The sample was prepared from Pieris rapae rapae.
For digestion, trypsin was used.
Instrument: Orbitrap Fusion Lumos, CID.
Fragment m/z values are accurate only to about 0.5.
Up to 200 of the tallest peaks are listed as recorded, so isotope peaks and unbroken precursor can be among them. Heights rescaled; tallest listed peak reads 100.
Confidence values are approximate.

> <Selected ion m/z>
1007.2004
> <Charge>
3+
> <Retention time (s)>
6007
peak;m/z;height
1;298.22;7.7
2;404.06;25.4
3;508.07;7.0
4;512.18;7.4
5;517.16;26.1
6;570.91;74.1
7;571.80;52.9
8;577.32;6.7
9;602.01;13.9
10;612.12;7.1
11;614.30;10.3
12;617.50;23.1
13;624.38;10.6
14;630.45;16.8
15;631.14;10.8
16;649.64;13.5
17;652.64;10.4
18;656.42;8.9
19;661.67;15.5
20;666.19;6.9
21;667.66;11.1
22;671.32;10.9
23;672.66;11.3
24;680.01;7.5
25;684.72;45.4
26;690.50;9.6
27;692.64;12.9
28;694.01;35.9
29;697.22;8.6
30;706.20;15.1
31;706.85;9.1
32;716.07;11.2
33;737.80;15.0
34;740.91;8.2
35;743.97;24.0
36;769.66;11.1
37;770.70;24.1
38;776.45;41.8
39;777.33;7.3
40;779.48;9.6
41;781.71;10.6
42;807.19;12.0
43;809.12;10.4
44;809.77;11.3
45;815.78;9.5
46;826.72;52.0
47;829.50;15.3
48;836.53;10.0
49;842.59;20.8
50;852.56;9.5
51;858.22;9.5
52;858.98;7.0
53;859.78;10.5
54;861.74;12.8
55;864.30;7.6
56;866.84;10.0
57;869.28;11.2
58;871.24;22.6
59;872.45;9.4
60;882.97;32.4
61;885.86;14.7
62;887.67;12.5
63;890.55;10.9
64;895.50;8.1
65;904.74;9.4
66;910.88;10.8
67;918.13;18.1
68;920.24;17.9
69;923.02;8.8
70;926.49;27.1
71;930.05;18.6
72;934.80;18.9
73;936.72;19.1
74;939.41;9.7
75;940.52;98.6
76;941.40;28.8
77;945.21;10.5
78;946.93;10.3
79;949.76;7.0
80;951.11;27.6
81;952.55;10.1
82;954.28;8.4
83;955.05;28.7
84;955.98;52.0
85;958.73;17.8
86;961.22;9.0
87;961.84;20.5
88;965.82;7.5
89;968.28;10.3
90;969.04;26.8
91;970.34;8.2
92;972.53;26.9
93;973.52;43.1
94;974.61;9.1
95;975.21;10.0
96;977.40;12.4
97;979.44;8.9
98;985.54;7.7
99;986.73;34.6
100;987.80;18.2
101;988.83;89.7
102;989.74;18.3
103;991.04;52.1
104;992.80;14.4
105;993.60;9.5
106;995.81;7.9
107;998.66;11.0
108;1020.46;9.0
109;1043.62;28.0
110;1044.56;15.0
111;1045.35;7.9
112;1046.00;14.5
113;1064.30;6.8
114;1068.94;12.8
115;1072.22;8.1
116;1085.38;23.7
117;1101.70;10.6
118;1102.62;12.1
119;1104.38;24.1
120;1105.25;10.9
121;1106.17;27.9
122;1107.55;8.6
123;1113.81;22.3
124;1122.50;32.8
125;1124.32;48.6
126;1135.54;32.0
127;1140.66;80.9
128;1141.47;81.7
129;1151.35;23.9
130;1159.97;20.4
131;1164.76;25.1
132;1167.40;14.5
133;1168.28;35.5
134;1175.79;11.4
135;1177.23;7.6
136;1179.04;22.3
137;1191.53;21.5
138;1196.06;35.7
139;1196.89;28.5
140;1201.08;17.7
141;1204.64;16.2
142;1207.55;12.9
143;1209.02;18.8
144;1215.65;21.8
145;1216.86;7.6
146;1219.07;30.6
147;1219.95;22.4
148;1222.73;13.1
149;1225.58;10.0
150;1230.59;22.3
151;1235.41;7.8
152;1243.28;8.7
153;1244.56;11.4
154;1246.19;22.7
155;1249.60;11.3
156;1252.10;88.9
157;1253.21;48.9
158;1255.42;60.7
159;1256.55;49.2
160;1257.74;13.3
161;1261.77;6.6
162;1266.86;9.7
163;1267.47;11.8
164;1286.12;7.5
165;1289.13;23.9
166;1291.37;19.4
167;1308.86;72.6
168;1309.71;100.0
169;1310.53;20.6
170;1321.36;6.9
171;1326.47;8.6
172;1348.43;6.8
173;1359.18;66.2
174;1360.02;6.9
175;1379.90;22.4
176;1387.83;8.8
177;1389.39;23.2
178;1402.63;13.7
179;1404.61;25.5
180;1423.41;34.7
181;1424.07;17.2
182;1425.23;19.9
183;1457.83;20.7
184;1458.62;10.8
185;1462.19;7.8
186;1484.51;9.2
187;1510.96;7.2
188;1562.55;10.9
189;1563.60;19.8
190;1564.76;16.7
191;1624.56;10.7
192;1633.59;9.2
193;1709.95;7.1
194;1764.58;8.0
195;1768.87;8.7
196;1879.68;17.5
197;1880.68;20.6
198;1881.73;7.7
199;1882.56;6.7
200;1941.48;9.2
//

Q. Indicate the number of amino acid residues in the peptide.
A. Residue count: 28.

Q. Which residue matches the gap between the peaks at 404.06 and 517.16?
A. For a gap of 113.10, the match is leucine or isoleucine (L/I), with residue mass 113.08.

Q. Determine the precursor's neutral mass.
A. The value is 3018.579 Da, the product of (m/z − 1.00728) and 3.

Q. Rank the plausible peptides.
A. LLHGELIPVEITAAC(+57.02)FDPGDQLLLTGAR (prob. 99%)

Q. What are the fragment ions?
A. y4+ (404.06), y5+ (517.16), y6+ (630.45), y9+ (986.73), y10+ (1043.62), y11+ (1140.66), y11++ (570.91), y12+ (1255.42), y13+ (1402.63), y21++ (1122.50), y22++ (1179.04), b7+ (776.45), b9+ (972.53), b10+ (1101.70), b13++ (694.01), b14+ (1457.83), b15++ (809.77), b16++ (882.97), b17++ (940.52), b18++ (988.83), b22++ (1196.06), b23++ (1252.10), b24++ (1308.86), b25++ (1359.18), b26++ (1387.83), b27++ (1423.41), b7+ iso1 (777.33), y9+ iso1 (987.80), y10+ iso1 (1044.56), y12+ iso1 (1256.55)

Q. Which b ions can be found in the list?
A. b7, b9, b10, b13, b14, b15, b16, b17, b18, b22, b23, b24, b25, b26 and b27.